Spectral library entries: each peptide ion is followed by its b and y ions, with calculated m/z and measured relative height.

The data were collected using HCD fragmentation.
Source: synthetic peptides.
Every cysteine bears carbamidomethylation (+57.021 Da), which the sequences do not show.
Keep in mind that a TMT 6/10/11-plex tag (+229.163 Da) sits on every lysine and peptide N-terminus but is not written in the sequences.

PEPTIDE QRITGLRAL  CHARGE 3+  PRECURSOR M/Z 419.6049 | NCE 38
'743.477': 11.8 (y7)
'630.393': 52.9 (y6)
'529.346': 47.1 (y5)
'450.293': 29.4 (y8++)
'449.787': 23.5 (b6++)
'393.245': 29.4 (b5++)
'359.240': 23.5 (y3)
'358.229': 100.0 (b1)
'257.669': 35.3 (b2++)
'203.139': 11.8 (y2)
'132.102': 23.5 (y1)

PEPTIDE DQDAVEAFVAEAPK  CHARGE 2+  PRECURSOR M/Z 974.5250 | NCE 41
'1404.684': 1.0 (b11)
'1275.642': 3.0 (b10)
'1204.605': 5.0 (b9)
'1105.536': 14.0 (b8)
'1061.619': 1.0 (y8)
'990.582': 2.0 (y7)
'958.468': 25.0 (b7)
'887.431': 29.0 (b6)
'843.514': 3.0 (y6)
'758.388': 25.0 (b5)
'744.445': 8.0 (y5)
'673.408': 6.0 (y4)
'659.320': 44.0 (b4)
'588.283': 81.0 (b3)
'544.366': 22.0 (y3)
'473.328': 100.0 (y2)
'473.256': 12.0 (b2)
'376.276': 29.0 (y1)
'345.197': 36.0 (b1)

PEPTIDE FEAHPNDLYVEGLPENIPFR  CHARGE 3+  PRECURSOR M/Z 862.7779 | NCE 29
'1775.896': 1.0 (y15)
'1714.864': 2.0 (b13)
'1661.853': 3.0 (y14)
'1601.780': 2.0 (b12)
'1546.826': 5.0 (y13)
'1433.742': 26.0 (y12)
'1415.716': 3.0 (b10)
'1316.647': 4.0 (b9)
'1270.679': 38.0 (y11)
'1171.611': 51.0 (y10)
'1153.584': 8.0 (b8)
'1042.568': 51.0 (y9)
'1040.500': 7.0 (b7)
'985.547': 10.0 (y8)
'936.978': 2.0 (y16++)
'872.462': 88.0 (y7)
'801.393': 33.0 (b12++)
'775.410': 4.0 (y6)
'772.883': 17.0 (b11++)
'714.377': 65.0 (b4)
'708.361': 22.0 (b10++)
'658.827': 61.0 (b9++)
'646.367': 10.0 (y5)
'577.296': 92.0 (b8++)
'532.324': 2.0 (y4)
'520.754': 100.0 (b7++)
'506.281': 9.0 (b2)
'463.240': 12.0 (b6++)
'436.735': 6.0 (y7++)
'419.240': 17.0 (y3)
'377.239': 2.0 (b1)
'357.692': 7.0 (b4++)
'175.119': 6.0 (y1)

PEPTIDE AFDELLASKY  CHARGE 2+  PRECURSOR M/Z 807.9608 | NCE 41
'1314.714': 5.0 (y9)
'1167.646': 6.0 (y8)
'1076.583': 7.0 (b8)
'1052.619': 11.0 (y7)
'989.551': 23.0 (b7)
'923.576': 12.0 (y6)
'918.513': 43.0 (b6)
'810.492': 22.0 (y5)
'805.429': 70.0 (b5)
'717.424': 3.0 (b9++)
'697.408': 37.0 (y4)
'692.345': 96.0 (b4)
'626.371': 34.0 (y3)
'563.303': 100.0 (b3)
'539.339': 19.0 (y2)
'448.276': 17.0 (b2)
'301.207': 44.0 (b1)

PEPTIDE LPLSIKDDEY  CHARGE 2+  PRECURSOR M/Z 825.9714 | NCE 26
'1308.688': 100.0 (y9)
'1211.636': 2.0 (y8)
'1098.552': 8.0 (y7)
'1011.520': 3.0 (y6)
'898.436': 8.0 (y5)
'753.507': 4.0 (b5)
'735.434': 26.0 (b9++)
'670.913': 67.0 (b8++)
'654.848': 20.0 (y9++)
'640.423': 3.0 (b4)
'613.400': 33.0 (b7++)
'555.886': 7.0 (b6++)
'553.391': 4.0 (b3)
'440.307': 1.0 (b2)
'343.254': 80.0 (b1)

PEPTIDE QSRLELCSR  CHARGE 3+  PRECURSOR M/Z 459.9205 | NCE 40
'956.573': 4.0 (b6)
'843.489': 4.0 (b5)
'777.392': 41.0 (y6)
'664.308': 55.0 (y5)
'602.321': 21.0 (b8++)
'558.805': 9.0 (b7++)
'535.266': 70.0 (y4)
'510.766': 16.0 (y8++)
'478.790': 24.0 (b6++)
'445.261': 30.0 (b2)
'422.248': 81.0 (b5++)
'422.182': 47.0 (y3)
'358.229': 42.0 (b1)
'357.727': 5.0 (b4++)
'301.185': 28.0 (b3++)
'262.151': 23.0 (y2)
'175.119': 100.0 (y1)

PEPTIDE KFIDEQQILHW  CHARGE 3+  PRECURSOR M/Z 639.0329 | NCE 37
'1347.767': 3.0 (b7)
'1219.709': 5.0 (b6)
'1091.650': 2.0 (b5)
'962.608': 3.0 (b4)
'787.471': 6.0 (b9++)
'730.929': 25.0 (b8++)
'674.387': 100.0 (b7++)
'610.358': 38.0 (b6++)
'587.428': 1.0 (b1)
'546.329': 15.0 (b5++)
'481.807': 21.0 (b4++)
'455.240': 2.0 (y3)
'424.294': 4.0 (b3++)
'367.752': 2.0 (b2++)
'342.156': 17.0 (y2)
'294.218': 1.0 (b1++)
'205.097': 2.0 (y1)

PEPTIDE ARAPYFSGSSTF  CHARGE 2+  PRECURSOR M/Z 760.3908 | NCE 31
'1354.695': 7.0 (b11)
'1253.648': 33.0 (b10)
'1219.574': 14.0 (y11)
'1166.616': 25.0 (b9)
'1079.583': 24.0 (b8)
'1022.562': 17.0 (b7)
'992.436': 8.0 (y9)
'935.530': 21.0 (b6)
'788.462': 17.0 (b5)
'732.320': 4.0 (y7)
'677.851': 92.0 (b11++)
'627.327': 100.0 (b10++)
'585.251': 4.0 (y6)
'583.811': 66.0 (b9++)
'540.295': 29.0 (b8++)
'528.346': 12.0 (b3)
'511.785': 17.0 (b7++)
'468.269': 16.0 (b6++)
'457.308': 14.0 (b2)
'354.166': 5.0 (y3)
'301.207': 8.0 (b1)
'267.134': 39.0 (y2)
'166.086': 26.0 (y1)